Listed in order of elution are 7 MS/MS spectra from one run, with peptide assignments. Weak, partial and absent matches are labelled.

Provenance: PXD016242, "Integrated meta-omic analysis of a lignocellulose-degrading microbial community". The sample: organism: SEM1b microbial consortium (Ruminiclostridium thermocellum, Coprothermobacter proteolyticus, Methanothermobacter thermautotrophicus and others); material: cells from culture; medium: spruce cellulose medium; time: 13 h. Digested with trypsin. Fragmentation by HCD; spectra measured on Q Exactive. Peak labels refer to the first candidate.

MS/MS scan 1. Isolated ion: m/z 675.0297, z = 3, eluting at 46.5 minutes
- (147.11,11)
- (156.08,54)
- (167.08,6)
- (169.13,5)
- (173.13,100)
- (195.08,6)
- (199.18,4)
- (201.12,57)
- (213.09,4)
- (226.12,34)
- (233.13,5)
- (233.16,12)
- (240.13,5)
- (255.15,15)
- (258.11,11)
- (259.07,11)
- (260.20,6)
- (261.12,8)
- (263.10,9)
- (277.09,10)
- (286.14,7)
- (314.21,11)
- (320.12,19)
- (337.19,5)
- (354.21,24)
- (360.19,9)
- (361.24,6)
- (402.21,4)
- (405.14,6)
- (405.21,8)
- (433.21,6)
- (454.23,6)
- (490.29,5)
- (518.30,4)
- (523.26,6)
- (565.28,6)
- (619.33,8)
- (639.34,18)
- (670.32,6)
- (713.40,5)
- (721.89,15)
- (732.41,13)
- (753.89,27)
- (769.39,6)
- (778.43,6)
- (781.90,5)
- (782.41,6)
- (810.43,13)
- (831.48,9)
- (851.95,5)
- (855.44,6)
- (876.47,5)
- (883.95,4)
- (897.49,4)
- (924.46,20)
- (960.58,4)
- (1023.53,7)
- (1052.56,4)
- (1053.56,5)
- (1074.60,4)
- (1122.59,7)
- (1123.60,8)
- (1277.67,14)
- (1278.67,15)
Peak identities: 156.08 -> y_1 +H, 255.15 -> y_2 +V, 402.21 -> y_3 +F, 565.28 -> y_4 +Y, 924.46 -> y_7 +PYV, 1052.56 -> y_8 +K, 1277.67 -> y_10 +PQ, 639.34 -> y_10^2, 781.90 -> y_13^2 +DGL, 855.44 -> y_14^2 +F, 201.12 -> b_2 +SL, 314.21 -> b_3 +L, 173.13 -> a_2, 226.12 -> internal PQ, 233.13 -> internal PY-CO, 261.12 -> internal PY, 263.10 -> internal FD, 286.14 -> internal DGL, 320.12 -> internal FDG, 354.21 -> internal PQK, 360.19 -> internal PYV, 433.21 -> internal LFDG, 523.26 -> internal PYVY, 670.32 -> internal PYVYF, 713.40 -> internal PQKPYV, 769.39 -> internal PYVYFV, 782.41 -> y_13^2+i, 1053.56 -> y_8+i, 1278.67 -> y_10+i
Rank 1: SLLFDGLPQKPYVYFVH 99%

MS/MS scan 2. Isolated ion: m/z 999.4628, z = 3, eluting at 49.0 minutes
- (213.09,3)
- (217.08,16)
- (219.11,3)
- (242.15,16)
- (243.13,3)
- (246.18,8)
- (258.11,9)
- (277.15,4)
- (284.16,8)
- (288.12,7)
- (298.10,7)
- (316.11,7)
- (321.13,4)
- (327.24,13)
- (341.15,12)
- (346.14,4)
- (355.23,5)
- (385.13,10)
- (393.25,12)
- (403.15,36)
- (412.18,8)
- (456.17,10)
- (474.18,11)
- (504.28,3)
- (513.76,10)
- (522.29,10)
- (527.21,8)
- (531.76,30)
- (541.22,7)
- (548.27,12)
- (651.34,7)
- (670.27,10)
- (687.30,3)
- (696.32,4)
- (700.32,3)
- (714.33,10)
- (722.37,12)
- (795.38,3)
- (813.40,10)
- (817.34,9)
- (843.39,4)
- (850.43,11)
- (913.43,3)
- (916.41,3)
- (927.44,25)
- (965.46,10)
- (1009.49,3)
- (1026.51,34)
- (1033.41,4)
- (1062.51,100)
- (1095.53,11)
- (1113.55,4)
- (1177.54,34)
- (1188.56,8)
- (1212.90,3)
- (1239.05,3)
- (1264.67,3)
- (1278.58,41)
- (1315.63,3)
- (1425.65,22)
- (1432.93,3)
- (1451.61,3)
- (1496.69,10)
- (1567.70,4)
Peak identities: 246.18 -> y_2 +VK, 393.25 -> y_3 +F, 522.29 -> y_4 +E, 651.34 -> y_5 +E, 722.37 -> y_6 +A, 850.43 -> y_7 +Q, 965.46 -> y_8 +D, 1062.51 -> y_9 +P, 531.76 -> y_9^2, 1177.54 -> y_10 +D, 1278.58 -> y_11 +T, 1425.65 -> y_12 +F, 1496.69 -> y_13 +A, 242.15 -> b_3 +LAG, 355.23 -> b_4 +I, 714.33 -> b_7 +EDD, 813.40 -> b_8 +V, 927.44 -> b_9 +N, 1026.51 -> b_10 +V, 1113.55 -> b_11 +S, 504.28 -> y_4-H2O, 696.32 -> b_7-H2O, 795.38 -> b_8-H2O, 1009.49 -> b_10-NH3, 1095.53 -> b_11-H2O, 327.24 -> a_4, 213.09 -> internal DP, 217.08 -> internal SE, 219.11 -> internal AF, 243.13 -> internal IE, 258.11 -> internal ADA, 288.12 -> internal SEA, 298.10 -> internal EAD-H2O, 316.11 -> internal EAD, 341.15 -> internal PDQ, 403.15 -> internal SEAD, 412.18 -> internal PDQA, 456.17 -> internal DPDQ, 541.22 -> internal PDQAE, 670.27 -> internal PDQAEE
Rank 1: LAGIEDDVNVSEADAAFTDPDQAEEFVK with an M+1 precursor 99%

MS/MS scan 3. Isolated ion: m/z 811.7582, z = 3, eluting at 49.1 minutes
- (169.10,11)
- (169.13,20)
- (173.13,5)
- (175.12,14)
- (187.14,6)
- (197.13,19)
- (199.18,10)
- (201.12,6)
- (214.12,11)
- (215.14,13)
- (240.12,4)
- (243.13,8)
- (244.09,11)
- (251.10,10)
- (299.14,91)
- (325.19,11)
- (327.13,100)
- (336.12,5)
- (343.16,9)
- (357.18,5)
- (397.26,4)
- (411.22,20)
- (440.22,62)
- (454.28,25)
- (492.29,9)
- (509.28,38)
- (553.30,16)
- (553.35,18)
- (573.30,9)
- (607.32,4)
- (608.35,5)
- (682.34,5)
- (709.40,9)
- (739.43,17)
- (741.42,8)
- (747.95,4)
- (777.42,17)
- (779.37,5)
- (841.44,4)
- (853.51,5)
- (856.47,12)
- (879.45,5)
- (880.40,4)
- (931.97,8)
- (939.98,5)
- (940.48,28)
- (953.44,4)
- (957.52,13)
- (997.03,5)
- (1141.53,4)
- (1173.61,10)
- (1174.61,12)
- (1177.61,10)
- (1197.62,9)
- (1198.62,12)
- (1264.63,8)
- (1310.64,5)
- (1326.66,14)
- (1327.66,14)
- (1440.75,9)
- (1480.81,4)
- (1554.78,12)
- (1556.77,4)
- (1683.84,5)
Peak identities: 397.26 -> y_3 +HIK, 454.28 -> y_4 +G, 553.35 -> y_5 +V, 739.43 -> y_6 +W, 1197.62 -> y_10, 1326.66 -> y_11 +E, 1554.78 -> y_13 +DI, 939.98 -> y_16^2 +PVQ, 327.13 -> b_2 +YY, 440.22 -> b_3 +I, 553.30 -> b_4 +I, 299.14 -> a_2, 169.13 -> internal PV-CO, 197.13 -> internal PV, 215.14 -> internal IE-CO, 243.13 -> internal IE, 244.09 -> internal QD, 325.19 -> internal PVQ, 343.16 -> internal VQD, 357.18 -> internal QDI, 682.34 -> internal PVQDIE, 940.48 -> y_16^2+i, 1198.62 -> y_10+i, 1327.66 -> y_11+i
Rank 1: YYIIPVQDIEC(cam)NALWVGHIK with an M+2 precursor 98%

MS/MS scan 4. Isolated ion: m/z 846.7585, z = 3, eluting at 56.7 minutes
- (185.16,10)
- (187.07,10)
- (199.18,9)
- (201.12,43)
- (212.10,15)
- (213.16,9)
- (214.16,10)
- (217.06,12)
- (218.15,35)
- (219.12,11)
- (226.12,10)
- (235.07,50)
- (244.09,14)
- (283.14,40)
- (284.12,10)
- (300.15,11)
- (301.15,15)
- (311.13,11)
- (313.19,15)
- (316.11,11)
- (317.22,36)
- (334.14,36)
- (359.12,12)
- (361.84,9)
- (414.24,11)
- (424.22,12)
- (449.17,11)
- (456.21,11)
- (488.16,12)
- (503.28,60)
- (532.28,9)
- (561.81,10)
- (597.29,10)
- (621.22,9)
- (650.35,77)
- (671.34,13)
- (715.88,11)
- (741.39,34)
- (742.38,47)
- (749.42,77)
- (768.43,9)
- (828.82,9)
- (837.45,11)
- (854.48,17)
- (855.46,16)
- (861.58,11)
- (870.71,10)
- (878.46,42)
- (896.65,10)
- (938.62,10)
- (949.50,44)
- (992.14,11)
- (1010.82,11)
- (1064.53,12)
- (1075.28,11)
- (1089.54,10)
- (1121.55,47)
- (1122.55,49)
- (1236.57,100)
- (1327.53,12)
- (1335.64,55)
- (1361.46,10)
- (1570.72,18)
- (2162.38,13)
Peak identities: 218.15 -> y_2 +AK, 317.22 -> y_3 +V, 503.28 -> y_5 +GE, 650.35 -> y_6 +F, 749.42 -> y_7 +V, 878.46 -> y_8 +E, 949.50 -> y_9 +A, 1064.53 -> y_10 +D, 1121.55 -> y_11 +G, 1236.57 -> y_12 +D, 1335.64 -> y_13 +V, 201.12 -> y_2-NH3, 187.07 -> internal DA, 217.06 -> internal SM(ox)-H2O, 235.07 -> internal SM(ox), 244.09 -> internal GDA, 300.15 -> internal AEV, 316.11 -> internal DAE, 334.14 -> internal SM(ox)V, 359.12 -> internal DGDA, 449.17 -> internal SM(ox)VD, 1122.55 -> y_11+i
Rank 1: ATKLQ(deam)EALLSM(ox)VDGDAEVFGEVAK 70%; ATKLQEALLSM(ox)VDGDAEVFGEVAK with an M+1 precursor 20%
Either deamidation, or the instrument picked a heavier isotope.

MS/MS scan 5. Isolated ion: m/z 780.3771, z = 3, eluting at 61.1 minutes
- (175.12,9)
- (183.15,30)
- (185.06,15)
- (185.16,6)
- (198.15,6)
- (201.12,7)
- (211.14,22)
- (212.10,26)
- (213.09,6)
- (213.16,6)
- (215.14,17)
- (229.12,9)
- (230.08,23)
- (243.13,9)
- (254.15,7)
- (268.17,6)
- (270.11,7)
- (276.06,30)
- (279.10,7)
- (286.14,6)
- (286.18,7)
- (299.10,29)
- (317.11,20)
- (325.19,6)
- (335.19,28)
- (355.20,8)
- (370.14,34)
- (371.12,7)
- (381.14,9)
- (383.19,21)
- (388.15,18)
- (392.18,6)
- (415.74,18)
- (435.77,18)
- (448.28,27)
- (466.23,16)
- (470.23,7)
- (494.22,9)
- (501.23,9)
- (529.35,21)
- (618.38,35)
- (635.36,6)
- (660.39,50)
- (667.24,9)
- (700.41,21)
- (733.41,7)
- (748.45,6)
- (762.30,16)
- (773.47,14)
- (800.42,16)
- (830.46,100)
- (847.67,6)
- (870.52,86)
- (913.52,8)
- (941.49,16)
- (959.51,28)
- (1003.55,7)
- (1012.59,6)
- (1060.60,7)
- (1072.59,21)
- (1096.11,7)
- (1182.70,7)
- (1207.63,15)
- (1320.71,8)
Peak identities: 335.19 -> y_3 +STK, 448.28 -> y_4 +I, 618.38 -> y_6 +GI, 733.41 -> y_7 +D, 830.46 -> y_8 +P, 415.74 -> y_8^2, 959.51 -> y_9 +Q(deam), 1072.59 -> y_10 +I, 230.08 -> b_2 +DN, 317.11 -> b_3 +S, 388.15 -> b_4 +A, 501.23 -> b_5 +I, 941.49 -> y_9-H2O, 299.10 -> b_3-H2O, 370.14 -> b_4-H2O, 371.12 -> b_4-NH3, 762.30 -> b_7-NH3, 185.16 -> internal VI-CO, 201.12 -> internal IS, 213.09 -> internal PD, 213.16 -> internal VI, 215.14 -> internal IQ(deam)-CO, 229.12 -> internal ID, 243.13 -> internal IQ(deam), 270.11 -> internal PDG, 276.06 -> internal C(cam)D, 279.10 -> internal DY, 286.14 -> internal DGI, 383.19 -> internal PDGI, 392.18 -> internal IDY
Rank 1: DNSAIDYIC(cam)DVIQ(deam)PDGIISTK with an M+1 precursor 90%

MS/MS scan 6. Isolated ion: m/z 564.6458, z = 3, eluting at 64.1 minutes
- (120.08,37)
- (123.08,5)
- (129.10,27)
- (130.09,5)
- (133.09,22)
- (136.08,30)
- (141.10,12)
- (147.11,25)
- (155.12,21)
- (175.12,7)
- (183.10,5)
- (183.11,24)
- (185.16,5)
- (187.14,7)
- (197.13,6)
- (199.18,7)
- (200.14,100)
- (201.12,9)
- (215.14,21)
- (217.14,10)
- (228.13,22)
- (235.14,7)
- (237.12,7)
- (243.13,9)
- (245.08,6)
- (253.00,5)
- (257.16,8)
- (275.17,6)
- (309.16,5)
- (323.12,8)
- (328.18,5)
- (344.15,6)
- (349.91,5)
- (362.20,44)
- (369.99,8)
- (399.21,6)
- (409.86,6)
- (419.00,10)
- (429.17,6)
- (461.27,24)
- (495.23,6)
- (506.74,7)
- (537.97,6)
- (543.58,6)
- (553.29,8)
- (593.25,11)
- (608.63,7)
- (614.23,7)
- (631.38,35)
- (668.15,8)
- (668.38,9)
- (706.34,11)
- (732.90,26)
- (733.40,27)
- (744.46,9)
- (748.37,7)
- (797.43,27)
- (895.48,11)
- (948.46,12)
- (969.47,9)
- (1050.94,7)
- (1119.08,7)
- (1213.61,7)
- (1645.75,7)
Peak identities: 147.11 -> y_1 +K, 275.17 -> y_2 +Q, 362.20 -> y_3 +S, 461.27 -> y_4 +V, 631.38 -> y_6 +GL, 744.46 -> y_7 +L, 895.48 -> y_8 +E(na), 668.38 -> y_12^2, 732.90 -> y_13^2 +E, 228.13 -> b_2 +NI, 948.46 -> b_8, 129.10 -> y_1-H2O, 130.09 -> y_1-NH3, 257.16 -> y_2-H2O, 200.14 -> a_2, 215.14 -> internal IE-CO, 243.13 -> internal IE, 245.08 -> internal ED, 328.18 -> internal DVL, 344.15 -> internal EDV, 733.40 -> y_13^2+i
Rank 1: NIEDVLLELGLVSQK with a sodium ion in place of a proton (+21.982 Da); the site is not settled 90%

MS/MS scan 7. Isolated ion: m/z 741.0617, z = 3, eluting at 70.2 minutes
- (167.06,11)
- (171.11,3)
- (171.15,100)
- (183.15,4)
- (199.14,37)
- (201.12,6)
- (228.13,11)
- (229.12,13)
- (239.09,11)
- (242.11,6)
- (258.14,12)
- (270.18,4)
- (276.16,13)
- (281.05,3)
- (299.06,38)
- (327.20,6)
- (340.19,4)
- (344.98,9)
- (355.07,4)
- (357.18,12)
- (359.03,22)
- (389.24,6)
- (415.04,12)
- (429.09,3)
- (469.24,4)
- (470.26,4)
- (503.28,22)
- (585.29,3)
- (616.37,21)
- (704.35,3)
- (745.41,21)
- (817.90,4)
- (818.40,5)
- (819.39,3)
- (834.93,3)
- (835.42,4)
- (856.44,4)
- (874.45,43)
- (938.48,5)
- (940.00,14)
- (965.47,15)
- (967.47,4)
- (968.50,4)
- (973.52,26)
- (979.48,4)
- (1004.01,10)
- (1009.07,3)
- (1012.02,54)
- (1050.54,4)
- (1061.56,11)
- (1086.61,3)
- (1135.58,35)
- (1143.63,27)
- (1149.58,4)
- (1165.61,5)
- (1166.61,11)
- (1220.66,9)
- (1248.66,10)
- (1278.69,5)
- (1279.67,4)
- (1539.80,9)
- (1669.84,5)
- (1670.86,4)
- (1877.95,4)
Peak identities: 276.16 -> y_2 +EK, 389.24 -> y_3 +L, 503.28 -> y_4 +N, 616.37 -> y_5 +I, 745.41 -> y_6 +E, 874.45 -> y_7 +E, 973.52 -> y_8 +V, 1143.63 -> y_10 +GI, 834.93 -> y_14^2, 940.00 -> y_16^2 +PL, 1012.02 -> y_18^2 +SG, 1061.56 -> y_19^2 +V, 199.14 -> b_2 +VV, 818.40 -> b_8, 965.47 -> b_9 +F, 1135.58 -> b_11 +IG, 1248.66 -> b_12 +I, 258.14 -> y_2-H2O, 856.44 -> y_7-H2O, 171.15 -> a_2, 1220.66 -> a_12, 171.11 -> internal IG, 201.12 -> internal VE-CO, 228.13 -> internal IN, 229.12 -> internal VE, 242.11 -> internal SGP, 270.18 -> internal GIV, 357.18 -> internal EIN, 470.26 -> internal EINL
Rank 1: VVSGPLENFIGIVEEINLEK with a sodium ion in place of a proton (+21.982 Da); the site is not settled 90%